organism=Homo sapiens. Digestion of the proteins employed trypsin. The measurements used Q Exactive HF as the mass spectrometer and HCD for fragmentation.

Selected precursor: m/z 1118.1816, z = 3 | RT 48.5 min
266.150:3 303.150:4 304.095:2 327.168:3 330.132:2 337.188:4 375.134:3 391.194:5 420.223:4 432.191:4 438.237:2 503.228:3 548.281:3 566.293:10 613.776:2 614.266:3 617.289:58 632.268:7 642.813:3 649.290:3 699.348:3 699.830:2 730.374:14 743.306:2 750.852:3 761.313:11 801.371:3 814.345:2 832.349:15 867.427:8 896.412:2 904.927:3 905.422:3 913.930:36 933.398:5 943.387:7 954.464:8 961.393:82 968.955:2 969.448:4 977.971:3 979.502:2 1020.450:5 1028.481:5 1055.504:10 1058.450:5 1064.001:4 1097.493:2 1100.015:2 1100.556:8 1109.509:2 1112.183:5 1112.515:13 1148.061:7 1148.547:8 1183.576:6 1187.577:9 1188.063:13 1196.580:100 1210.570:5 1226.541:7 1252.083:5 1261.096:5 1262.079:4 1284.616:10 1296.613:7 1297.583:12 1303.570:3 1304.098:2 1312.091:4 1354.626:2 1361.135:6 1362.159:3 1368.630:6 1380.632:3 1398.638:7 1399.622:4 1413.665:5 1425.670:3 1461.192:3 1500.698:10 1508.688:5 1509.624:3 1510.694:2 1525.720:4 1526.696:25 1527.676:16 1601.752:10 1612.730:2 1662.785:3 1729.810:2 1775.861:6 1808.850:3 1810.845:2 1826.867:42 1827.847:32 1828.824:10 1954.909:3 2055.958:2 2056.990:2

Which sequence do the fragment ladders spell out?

Taking the precursor at m/z 1118.1816 with its charge of 3+, we get a neutral mass of 3351.523 Da.

y-ion ladder, read starting at the C-terminus, from H2O plus a proton (19.018):
y? 391.194: +372.176 = tentatively W + W
y? 617.289: +226.095 = a gap consistent with E + P
y? 730.374: +113.085 = L/I
y? 867.427: +137.053 = H
y? 954.464: +87.037 = S
y? 1055.504: +101.040 = T
y? 1183.576: +128.072 = Q
y? 1284.616: +101.040 = T
y? 1413.665: +129.049 = E
y? 1500.698: +87.033 = S
y? 1601.752: +101.054 = T
y? 1729.810: +128.058 = Q
y? 1826.867: +97.057 = P
y? 1954.909: +128.042 = Q
y? 2055.958: +101.049 = T
Difference between MH+ and the last y ion: 1296.57 = residues not identified by this step

The b-ion series, read from the N-terminus, with a start of 1.007 (one proton):
b? 303.150: +302.143 = residues not identified by this step
b? 432.191: +129.041 = E
b? 503.228: +71.037 = A
b? 632.268: +129.040 = E
b? 761.313: +129.045 = E
b? 832.349: +71.036 = A
b? 961.393: +129.044 = E
b? 1058.450: +97.057 = P
b? 1226.541: +168.091 = a gap consistent with A + P
b? 1297.583: +71.042 = A
b? 1398.638: +101.055 = T
b? 1526.696: +128.058 = Q

Sequence with mass gaps: [302.143]EAEEAEP[168.091]ATQPQTSETQTSHL[226.095][372.176]. I and L are not distinguished.

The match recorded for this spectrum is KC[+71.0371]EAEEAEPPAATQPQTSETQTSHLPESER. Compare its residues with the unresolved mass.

302.143 = KC[+71.0371] (calculated 302.141)
168.091 = PA (calculated 168.090)
226.095 = PE (calculated 226.095)
372.176 = SER (calculated 372.176)
Calculated mass 3351.516 Da; observed 3351.523 Da.

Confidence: very likely, 90%
Identified fragments: 266.150 is int PPA, 303.150 is b2, 304.095 is int C[+71.0371]E, 327.168 is int TQP, 330.132 is int EAE, 337.188 is int PPAA, 375.134 is int C[+71.0371]EA, 391.194 is y3, 432.191 is b3, 438.237 is int PPAAT, 503.228 is b4, 566.293 is int PPAATQ, 613.776 is b11++, 614.266 is b5-H2O, 617.289 is y5, 632.268 is b5, 642.813 is y11++, 649.290 is b12++, 730.374 is y6, 743.306 is b6-H2O, 750.852 is y13++, 761.313 is b6, 801.371 is y14++, 814.345 is b7-H2O, 832.349 is b7, 867.427 is y7, 904.927 is y16-H2O++, 905.422 is y16-NH3++, 913.930 is y16++, 933.398 is a8, 943.387 is b8-H2O, 954.464 is y8, 961.393 is b8, 968.955 is y17-H2O++, 969.448 is y17-NH3++, 977.971 is y17++, 1028.481 is y18++, 1055.504 is y9, 1058.450 is b9, 1064.001 is y19++, 1112.183 is prec-H2O+++, 1112.515 is prec-NH3+++, 1148.061 is y21++, 1183.576 is y10, 1187.577 is y22-H2O++, 1188.063 is y22-NH3++, 1196.580 is y22++, 1226.541 is b11, 1252.083 is y23-H2O++, 1261.096 is y23++, 1284.616 is y11, 1296.613 is y24++, 1297.583 is b12, 1303.570 is b24-NH3++, 1312.091 is b24++, 1361.135 is y25++, 1368.630 is b25++, 1380.632 is b13-H2O, 1398.638 is b13, 1413.665 is y12, 1425.670 is y26++, 1461.192 is y27++, 1500.698 is y13, 1508.688 is b14-H2O, 1525.720 is y28++, 1526.696 is b14, 1601.752 is y14, 1612.730 is y29++, 1729.810 is y15, 1808.850 is y16-H2O, 1826.867 is y16, 1954.909 is y17, 2055.958 is y18